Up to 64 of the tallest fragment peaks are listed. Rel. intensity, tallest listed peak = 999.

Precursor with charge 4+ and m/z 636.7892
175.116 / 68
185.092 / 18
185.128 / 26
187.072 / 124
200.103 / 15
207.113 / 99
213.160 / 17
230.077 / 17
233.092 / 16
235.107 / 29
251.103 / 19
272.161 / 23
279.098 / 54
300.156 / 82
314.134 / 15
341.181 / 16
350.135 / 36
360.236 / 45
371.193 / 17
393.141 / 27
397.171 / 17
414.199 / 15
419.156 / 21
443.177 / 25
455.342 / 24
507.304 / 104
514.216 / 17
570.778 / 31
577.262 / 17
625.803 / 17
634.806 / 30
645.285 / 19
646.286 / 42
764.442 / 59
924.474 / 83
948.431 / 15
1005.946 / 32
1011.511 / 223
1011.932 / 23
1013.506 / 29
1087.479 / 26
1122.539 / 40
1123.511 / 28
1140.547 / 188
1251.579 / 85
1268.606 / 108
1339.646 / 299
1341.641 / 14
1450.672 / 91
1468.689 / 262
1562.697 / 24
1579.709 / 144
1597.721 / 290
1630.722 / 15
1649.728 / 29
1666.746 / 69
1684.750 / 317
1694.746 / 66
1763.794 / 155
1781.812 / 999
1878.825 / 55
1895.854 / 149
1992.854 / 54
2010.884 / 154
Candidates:
1) GEIAYDNPSEEAQESC[Carbamidomethyl]KEFGKR: high
Modified residues: carbamidomethylation on C16 | Molecular formula: C106H162N30O41S | Calculated monoisotopic mass: 2543.1234 Da | Share of listed intensity explained: 90% | Cleavages seen: 17 of 21 | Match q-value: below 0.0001 | Protein: Flavodoxin (fldA, A0A0B7GTZ1) | Position in protein: 122-143 | Order not shown by the fragments: G1-E2, K17-E18, G20-R22
Marked peaks: y3 (360.236), y4 (507.304), y6 (764.442), y7 (924.474), y8 (1011.511), y9 (1140.547), y9++ (570.778), y10 (1268.606), y10++ (634.806), y11 (1339.646), y12 (1468.689), y13 (1597.721), y14 (1684.750), y15 (1781.812), y16 (1895.854), y16++ (948.431), y17 (2010.884), y17++ (1005.946), y18++ (1087.479), b2 (187.072), b3 (300.156), b4 (371.193), y9-H2O (1122.539), y9-NH3 (1123.511), y10-NH3 (1251.579), y10-H2O++ (625.803), y12-H2O (1450.672), y13-H2O (1579.709), y14-H2O (1666.746), y15-H2O (1763.794), y16-NH3 (1878.825), a3 (272.161), internal PS (185.092), internal IA (185.128), internal AQ (200.103), internal AY-CO (207.113), internal DN (230.077), internal AY (235.107), internal YD-CO (251.103), internal YD (279.098), internal PSE (314.134), internal AYD (350.135), internal YDN (393.141), internal PSEE (443.177), internal PSEEA (514.216)

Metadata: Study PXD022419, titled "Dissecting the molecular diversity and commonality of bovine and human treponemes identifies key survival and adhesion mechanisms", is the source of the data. The digestion used trypsin. Mass spectrometer: Q Exactive.